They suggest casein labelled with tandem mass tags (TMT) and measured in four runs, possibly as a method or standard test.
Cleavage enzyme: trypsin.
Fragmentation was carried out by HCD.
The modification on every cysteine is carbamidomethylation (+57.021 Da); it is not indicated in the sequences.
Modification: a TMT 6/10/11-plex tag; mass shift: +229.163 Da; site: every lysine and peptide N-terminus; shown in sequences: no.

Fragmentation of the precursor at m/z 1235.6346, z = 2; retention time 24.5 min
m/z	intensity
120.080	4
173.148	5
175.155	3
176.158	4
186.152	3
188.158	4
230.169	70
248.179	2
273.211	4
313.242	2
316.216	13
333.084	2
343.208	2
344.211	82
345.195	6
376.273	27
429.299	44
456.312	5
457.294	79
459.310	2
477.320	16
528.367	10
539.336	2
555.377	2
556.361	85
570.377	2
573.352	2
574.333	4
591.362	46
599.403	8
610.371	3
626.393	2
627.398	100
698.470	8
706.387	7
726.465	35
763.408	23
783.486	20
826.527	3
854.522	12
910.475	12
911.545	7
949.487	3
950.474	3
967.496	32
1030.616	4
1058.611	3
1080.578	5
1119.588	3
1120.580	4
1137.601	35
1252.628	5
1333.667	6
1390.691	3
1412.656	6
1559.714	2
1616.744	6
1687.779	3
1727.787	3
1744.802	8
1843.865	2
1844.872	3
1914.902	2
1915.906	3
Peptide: NIVAVGAGFCDGLGFGDNTK
Est. probability: 99%
Modifications: only the fixed ones | Precursor error: -7.3 ppm | Share of listed intensity explained: 95%
Ions assigned:
m/z 120.08: immonium F
m/z 230.17: cleaved tag
m/z 316.22: a1
m/z 333.08: CDG internal
m/z 344.21: b1
m/z 376.27: y1
m/z 429.30: a2
m/z 457.29: b2
m/z 459.31: y2-18
m/z 477.32: y2
m/z 528.37: a3
m/z 539.34: b3-17
m/z 556.36: b3
m/z 573.35: y3-18
m/z 574.33: y3-17
m/z 591.36: y3
m/z 599.40: a4
m/z 610.37: b4-17
m/z 627.40: b4
m/z 698.47: a5
m/z 706.39: y4
m/z 726.47: b5
m/z 763.41: y5
m/z 783.49: b6
m/z 826.53: a7
m/z 854.52: b7
m/z 910.48: y6
m/z 911.55: b8
m/z 949.49: y7-18
m/z 950.47: y7-17
m/z 967.50: y7
m/z 1030.62: a9
m/z 1058.61: b9
m/z 1080.58: y8
m/z 1119.59: y9-18
m/z 1120.58: y9-17
m/z 1137.60: y9
m/z 1252.63: y10
m/z 1333.67: b11
m/z 1390.69: b12
m/z 1412.66: y11
m/z 1559.71: y12
m/z 1616.74: y13
m/z 1687.78: y14
m/z 1727.79: y15-17
m/z 1744.80: y15
m/z 1843.87: y16
m/z 1844.87: y16 M+1
m/z 1914.90: y17
m/z 1915.91: y17 M+1